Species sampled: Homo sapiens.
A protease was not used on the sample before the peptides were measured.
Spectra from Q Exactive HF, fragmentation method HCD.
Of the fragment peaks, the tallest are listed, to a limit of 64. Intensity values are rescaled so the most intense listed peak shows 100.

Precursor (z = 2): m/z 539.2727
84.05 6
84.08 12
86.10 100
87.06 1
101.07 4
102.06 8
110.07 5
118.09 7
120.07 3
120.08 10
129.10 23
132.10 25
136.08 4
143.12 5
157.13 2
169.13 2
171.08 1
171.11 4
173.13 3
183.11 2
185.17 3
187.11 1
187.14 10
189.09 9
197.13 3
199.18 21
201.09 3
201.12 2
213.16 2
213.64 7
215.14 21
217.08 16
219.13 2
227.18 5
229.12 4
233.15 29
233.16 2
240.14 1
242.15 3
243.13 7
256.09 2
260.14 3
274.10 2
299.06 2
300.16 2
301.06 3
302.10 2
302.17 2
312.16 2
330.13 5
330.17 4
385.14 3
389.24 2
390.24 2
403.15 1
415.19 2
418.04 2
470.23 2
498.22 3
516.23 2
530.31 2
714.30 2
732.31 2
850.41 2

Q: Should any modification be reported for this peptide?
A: Nope.

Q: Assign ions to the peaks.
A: y1 (132.10), y2 (233.15), b2 (217.08), b3 (330.17), b5 (516.23), b7 (732.31), y2-H2O (215.14), b3-H2O (312.16), b5-H2O (498.22), b7-H2O (714.30), a2 (189.09), a3 (302.17), EL internal (243.13), GDT-H2O internal (256.09), GDT internal (274.10), LEG internal (300.16), EGD internal (302.10), EGDT internal (403.15), LEGD internal (415.19), immonium E-H2O (84.05), immonium L/I (86.10), immonium E (102.06)

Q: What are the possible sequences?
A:
1. SELEGDTITL | near certain, 99%

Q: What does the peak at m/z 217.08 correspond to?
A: The ion at m/z 217.08 is b2, corresponding to the first 2 residues (SE), charge 1+.

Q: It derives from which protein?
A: Serine/threonine-protein kinase MARK2 (MARK2, Q7KZI7), residues 366 to 375.

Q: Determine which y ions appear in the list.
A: y1 and y2.

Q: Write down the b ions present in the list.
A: b2, b3, b5 and b7.